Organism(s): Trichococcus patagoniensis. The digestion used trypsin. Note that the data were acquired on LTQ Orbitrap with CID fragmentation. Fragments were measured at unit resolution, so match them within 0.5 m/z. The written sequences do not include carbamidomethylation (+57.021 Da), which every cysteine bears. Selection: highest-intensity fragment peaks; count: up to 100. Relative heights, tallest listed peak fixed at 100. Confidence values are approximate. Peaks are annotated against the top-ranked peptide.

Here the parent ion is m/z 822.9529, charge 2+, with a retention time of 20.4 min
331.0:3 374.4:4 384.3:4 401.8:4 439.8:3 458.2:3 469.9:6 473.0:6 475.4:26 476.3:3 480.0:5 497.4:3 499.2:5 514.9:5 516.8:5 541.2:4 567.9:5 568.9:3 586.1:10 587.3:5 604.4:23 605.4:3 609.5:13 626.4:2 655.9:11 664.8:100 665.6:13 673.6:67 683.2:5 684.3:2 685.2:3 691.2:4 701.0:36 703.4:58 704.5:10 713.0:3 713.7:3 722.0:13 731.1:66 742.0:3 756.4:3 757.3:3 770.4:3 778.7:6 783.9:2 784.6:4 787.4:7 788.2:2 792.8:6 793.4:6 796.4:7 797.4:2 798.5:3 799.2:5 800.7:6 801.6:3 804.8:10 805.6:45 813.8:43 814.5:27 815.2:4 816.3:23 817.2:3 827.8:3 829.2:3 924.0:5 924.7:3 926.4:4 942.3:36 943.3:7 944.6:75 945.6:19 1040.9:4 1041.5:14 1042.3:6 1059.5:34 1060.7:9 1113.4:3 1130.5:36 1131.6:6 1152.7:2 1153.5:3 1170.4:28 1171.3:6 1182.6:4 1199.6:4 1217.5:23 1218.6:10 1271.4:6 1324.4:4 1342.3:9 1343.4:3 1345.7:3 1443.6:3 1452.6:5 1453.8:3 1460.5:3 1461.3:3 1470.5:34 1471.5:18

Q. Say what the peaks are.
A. y4+ = 475.4; y5+ = 604.4; y6+ = 703.4; y7+ = 816.3; y8+ = 944.6; y9+ = 1059.5; y10+ = 1130.5; y11+ = 1217.5; y11++ = 609.5; y12+ = 1345.7; y12++ = 673.6; y13+ = 1460.5; y13++ = 731.1; b6+ = 586.1; b7+ = 701.0; b8+ = 829.2; b9+ = 942.3; b10+ = 1041.5; b11+ = 1170.4; b12+ = 1271.4; b14+ = 1470.5; y4-NH3+ = 458.2; y8-H2O+ = 926.4; y11-H2O+ = 1199.6; y13-NH3+ = 1443.6; y13-H2O++ = 722.0; b7-H2O+ = 683.2; b11-NH3+ = 1153.5; b14-H2O+ = 1452.6; precursor-H2O++ = 813.8; y4+ iso1 = 476.3; y5+ iso1 = 605.4; b7-H2O+ iso1 = 684.3; y6+ iso1 = 704.5; y7+ iso1 = 817.2; b9+ iso1 = 943.3; y8+ iso1 = 945.6; b10+ iso1 = 1042.3; y9+ iso1 = 1060.7; y10+ iso1 = 1131.6; b11+ iso1 = 1171.3; y11+ iso1 = 1218.6; b14+ iso1 = 1471.5

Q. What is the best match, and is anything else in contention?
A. ALDQSADKIVETAKR
Est. probability: 99%

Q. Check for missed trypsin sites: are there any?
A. 2, located after K8 and K14.

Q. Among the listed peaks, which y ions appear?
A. y4, y5, y6, y7, y8, y9, y10, y11, y12 and y13.

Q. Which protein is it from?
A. Small ribosomal subunit protein uS10 (rpsJ, A0A2T5IPA1), residues 17 to 31.

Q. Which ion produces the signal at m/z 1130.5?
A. You are looking at y10+ at m/z 1130.5, which corresponds to the last 10 residues (ADKIVETAKR), charge 1+.